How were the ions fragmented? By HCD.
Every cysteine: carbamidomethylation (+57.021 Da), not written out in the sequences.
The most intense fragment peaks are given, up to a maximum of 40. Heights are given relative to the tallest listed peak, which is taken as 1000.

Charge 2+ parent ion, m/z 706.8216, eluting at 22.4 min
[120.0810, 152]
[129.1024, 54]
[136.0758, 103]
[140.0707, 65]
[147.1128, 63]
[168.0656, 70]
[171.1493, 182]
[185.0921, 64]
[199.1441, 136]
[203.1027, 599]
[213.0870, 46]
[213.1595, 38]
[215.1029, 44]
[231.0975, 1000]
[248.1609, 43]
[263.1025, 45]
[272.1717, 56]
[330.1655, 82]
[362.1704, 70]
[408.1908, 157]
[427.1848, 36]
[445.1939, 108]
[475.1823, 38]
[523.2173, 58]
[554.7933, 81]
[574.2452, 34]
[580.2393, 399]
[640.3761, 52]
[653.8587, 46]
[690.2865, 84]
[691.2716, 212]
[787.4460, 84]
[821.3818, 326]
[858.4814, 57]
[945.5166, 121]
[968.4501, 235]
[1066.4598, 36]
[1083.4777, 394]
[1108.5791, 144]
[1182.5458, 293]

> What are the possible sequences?
TEVDFLQGDCTK, very high

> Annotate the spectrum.
231.0975	b2
203.1027	a2
580.2393	y5
1083.4777	y9
821.3818	y7
1182.5458	y10
968.4501	y8
691.2716	y6-NH3
408.1908	y3
120.0810	Imm-F
445.1939	b4
690.2865	y6-H2O
330.1655	b3
362.1704	internal VDF
147.1128	y1
523.2173	y4
129.1024	y1-H2O
213.0870	b2-H2O
263.1025	internal DF
215.1029	internal VD
248.1609	y2
1066.4598	y9-NH3
427.1848	b4-H2O
574.2452	b5-H2O

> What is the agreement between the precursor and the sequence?
Error in ppm: -0.2 (calculated m/z 706.8217).